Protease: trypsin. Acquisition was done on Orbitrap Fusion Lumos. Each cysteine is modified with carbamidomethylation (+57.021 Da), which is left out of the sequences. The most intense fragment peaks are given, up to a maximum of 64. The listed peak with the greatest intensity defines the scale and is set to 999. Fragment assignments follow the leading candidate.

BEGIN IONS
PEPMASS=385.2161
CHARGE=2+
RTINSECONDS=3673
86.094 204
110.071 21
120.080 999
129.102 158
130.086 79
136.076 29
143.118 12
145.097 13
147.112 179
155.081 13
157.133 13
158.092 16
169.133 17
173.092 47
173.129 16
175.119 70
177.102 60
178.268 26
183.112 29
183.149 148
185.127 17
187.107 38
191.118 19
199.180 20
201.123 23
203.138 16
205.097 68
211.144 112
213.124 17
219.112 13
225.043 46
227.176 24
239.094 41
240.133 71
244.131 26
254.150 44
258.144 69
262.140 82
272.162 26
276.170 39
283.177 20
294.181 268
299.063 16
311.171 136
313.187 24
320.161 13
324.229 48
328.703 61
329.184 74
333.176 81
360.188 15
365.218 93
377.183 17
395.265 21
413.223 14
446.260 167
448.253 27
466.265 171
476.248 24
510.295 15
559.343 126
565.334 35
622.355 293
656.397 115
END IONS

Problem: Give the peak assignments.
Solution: {"147.112": "y1", "294.181": "y2", "365.218": "y3", "466.265": "y4", "565.334": "y5", "622.355": "y6", "205.097": "b2", "476.248": "b5", "129.102": "y1-H2O", "130.086": "y1-NH3", "448.253": "y4-H2O", "177.102": "a2", "276.170": "a3", "145.097": "TA-CO internal", "155.081": "TA-H2O internal", "173.092": "TA internal", "173.129": "VT-CO internal", "183.112": "VT-H2O internal", "191.118": "AF-CO internal", "201.123": "VT internal", "219.112": "AF internal", "240.133": "GVT-H2O internal", "254.150": "VTA-H2O internal", "258.144": "GVT internal", "272.162": "VTA internal", "320.161": "TAF internal", "329.184": "GVTA internal", "120.080": "imm. F"}

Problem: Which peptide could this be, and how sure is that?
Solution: FGVTAFK
Confidence in the match: confident, 99%